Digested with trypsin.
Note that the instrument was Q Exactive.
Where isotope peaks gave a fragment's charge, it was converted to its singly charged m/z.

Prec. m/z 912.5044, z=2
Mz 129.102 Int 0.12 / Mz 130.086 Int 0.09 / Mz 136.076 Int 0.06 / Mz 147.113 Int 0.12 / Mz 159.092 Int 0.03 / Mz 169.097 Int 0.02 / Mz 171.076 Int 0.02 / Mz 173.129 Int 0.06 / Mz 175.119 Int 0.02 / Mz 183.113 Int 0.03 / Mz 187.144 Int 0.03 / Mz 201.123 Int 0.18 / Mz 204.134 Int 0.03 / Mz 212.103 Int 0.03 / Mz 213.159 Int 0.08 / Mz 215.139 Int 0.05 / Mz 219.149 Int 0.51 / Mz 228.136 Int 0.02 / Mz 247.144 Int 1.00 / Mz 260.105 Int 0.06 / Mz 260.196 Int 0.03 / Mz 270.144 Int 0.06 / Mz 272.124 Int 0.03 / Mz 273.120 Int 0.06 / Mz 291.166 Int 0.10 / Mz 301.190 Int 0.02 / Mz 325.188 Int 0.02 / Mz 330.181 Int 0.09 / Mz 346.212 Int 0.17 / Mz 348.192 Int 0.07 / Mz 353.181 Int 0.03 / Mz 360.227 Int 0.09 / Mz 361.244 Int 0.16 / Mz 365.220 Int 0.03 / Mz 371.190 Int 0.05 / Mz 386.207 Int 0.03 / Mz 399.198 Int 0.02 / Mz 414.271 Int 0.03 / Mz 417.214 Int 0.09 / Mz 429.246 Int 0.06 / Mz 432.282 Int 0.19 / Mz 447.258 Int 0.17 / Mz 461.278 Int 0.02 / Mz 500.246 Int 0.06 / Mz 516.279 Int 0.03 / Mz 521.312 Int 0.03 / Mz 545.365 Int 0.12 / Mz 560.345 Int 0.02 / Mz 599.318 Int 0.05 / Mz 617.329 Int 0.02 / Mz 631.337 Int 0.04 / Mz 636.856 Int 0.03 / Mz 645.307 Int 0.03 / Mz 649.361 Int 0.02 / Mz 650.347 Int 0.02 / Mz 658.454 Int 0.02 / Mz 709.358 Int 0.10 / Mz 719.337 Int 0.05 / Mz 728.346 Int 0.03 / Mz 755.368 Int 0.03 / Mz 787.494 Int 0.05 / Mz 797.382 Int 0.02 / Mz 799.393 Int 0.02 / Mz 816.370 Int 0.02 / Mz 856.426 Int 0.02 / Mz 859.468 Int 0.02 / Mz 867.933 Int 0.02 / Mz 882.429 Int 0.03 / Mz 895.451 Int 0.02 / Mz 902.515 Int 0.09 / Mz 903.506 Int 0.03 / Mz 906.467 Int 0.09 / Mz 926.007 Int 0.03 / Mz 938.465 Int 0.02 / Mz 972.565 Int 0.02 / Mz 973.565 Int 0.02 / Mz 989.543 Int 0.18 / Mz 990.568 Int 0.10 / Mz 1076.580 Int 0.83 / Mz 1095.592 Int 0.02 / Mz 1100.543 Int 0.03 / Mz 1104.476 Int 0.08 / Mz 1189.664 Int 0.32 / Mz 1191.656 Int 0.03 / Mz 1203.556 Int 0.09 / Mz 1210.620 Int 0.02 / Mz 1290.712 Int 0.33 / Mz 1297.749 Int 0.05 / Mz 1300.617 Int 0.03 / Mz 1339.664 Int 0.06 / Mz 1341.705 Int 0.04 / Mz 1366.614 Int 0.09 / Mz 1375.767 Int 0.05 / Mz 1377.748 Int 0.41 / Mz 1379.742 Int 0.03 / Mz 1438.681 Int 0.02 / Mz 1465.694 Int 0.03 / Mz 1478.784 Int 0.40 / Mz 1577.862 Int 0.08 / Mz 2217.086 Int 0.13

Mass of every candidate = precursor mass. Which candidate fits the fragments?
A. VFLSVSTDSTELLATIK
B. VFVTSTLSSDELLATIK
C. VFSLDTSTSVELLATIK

Final answer: B, VFVTSTLSSDELLATIK. Totals of matched b and y ions: 13 for A, 18 for B and 12 for C.

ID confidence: near certain, 99%
Ions assigned:
- y1-H2O+, 129.102
- y1-NH3+, 130.086
- y1+, 147.113
- int. VT-CO, 173.129
- int. VT-H2O, 183.113
- int. TL-CO, 187.144
- int. VT, 201.123
- int. TL, 215.139
- a2+, 219.149
- b2+, 247.144
- y2+, 260.196
- int. FVT-H2O, 330.181
- b3+, 346.212
- int. FVT, 348.192
- y3+, 361.244
- y4-H2O+, 414.271
- b4-H2O+, 429.246
- y4+, 432.282
- b4+, 447.258
- b5-H2O+, 516.279
- y5+, 545.365
- b6-H2O+, 617.329
- y12-H2O++, 636.856
- y6+, 658.454
- y7+, 787.494
- y8+, 902.515
- y9+, 989.543
- y10+, 1076.580
- y11+, 1189.664
- y12+, 1290.712
- y13+, 1377.748
- y14+, 1478.784
- y15+, 1577.862